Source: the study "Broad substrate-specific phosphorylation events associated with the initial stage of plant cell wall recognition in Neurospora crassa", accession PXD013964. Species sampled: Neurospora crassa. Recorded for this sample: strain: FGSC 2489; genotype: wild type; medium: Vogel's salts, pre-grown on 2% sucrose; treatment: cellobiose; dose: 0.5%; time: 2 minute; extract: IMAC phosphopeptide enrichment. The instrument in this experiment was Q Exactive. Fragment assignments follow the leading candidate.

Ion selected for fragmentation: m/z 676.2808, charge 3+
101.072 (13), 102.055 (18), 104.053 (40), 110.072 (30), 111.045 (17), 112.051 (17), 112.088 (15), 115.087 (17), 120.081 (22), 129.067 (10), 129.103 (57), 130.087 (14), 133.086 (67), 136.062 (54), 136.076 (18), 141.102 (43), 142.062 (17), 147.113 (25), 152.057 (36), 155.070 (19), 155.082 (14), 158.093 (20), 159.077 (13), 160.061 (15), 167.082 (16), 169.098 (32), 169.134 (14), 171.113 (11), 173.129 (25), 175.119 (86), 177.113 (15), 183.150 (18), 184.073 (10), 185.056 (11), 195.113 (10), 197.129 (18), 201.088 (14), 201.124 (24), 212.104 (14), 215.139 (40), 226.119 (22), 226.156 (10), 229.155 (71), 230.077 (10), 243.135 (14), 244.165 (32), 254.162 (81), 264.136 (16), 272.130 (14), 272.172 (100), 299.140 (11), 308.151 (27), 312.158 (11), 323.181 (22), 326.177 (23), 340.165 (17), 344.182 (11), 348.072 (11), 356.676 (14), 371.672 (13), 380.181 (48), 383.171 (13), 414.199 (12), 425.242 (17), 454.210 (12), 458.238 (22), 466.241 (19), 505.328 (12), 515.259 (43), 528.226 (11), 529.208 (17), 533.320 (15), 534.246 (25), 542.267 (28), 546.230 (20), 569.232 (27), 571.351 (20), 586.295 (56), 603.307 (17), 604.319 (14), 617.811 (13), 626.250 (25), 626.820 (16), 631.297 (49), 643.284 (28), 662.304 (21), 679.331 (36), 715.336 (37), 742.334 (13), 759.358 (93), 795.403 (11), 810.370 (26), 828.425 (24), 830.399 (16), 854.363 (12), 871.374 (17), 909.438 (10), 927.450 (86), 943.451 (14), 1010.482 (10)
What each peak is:
y(6) 759.358
y(8) 927.450
y(1) 175.119
y(6)^2+ 380.181
Imm-M 104.053
b(7)-98 643.284
y(4) 534.246
y(5) 662.304
b(6)-98 546.230
y(1)-17 158.093
Imm-Y 136.076
b(9)-98 871.374
int PQN 340.165
a(2) 264.136
y(7) 830.399
Imm-R-17 112.088
a(1) 101.072
y(6)-17^2+ 371.672
y(6)-17 742.334
int PMMPA 528.226
Rank 1: QYGAGS[Phospho]PPMMPAPQNMNR [high]
Modified residues: phosphorylation on S6; Precursor error: -2.7 ppm; Stretches of unproven order: Q1-M10, N15-N17